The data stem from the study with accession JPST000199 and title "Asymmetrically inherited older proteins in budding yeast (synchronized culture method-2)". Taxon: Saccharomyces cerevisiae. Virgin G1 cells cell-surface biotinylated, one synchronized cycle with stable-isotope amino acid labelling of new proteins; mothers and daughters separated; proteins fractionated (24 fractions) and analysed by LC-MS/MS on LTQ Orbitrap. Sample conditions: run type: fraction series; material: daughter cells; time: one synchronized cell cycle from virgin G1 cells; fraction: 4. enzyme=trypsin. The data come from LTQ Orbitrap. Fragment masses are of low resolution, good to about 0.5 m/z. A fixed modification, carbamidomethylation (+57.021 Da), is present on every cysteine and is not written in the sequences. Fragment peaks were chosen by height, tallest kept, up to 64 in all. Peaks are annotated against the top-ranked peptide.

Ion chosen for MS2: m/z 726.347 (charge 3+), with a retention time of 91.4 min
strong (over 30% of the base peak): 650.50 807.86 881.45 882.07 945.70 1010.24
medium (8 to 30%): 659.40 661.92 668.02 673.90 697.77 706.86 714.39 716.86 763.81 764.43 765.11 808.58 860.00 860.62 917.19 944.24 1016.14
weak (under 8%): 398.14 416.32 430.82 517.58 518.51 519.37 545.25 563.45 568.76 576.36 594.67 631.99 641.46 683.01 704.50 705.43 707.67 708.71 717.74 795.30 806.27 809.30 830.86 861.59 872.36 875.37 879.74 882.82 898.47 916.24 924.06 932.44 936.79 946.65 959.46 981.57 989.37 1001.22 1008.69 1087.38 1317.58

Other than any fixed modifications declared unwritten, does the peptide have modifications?
Yes. To report: a heavy SILAC label on K19.

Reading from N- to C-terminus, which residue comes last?
K, that is, lysine.

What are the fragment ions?
y7	898.47
y11++	706.86
y12++	764.43
y13++	807.86
y14++	881.45
y15++	917.19
y16++	945.70
y17++	1010.24
y17+++	673.90
y18+++	697.77
b5	416.32
b6	563.45
b6-H2O	545.25
b9-H2O	860.62
y10++ or b7	650.50
b9-H2O M+1	861.59

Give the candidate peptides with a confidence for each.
{"SAEGAFSDIYTHPELFVCK[Label:13C(6)]": "high, 99%"}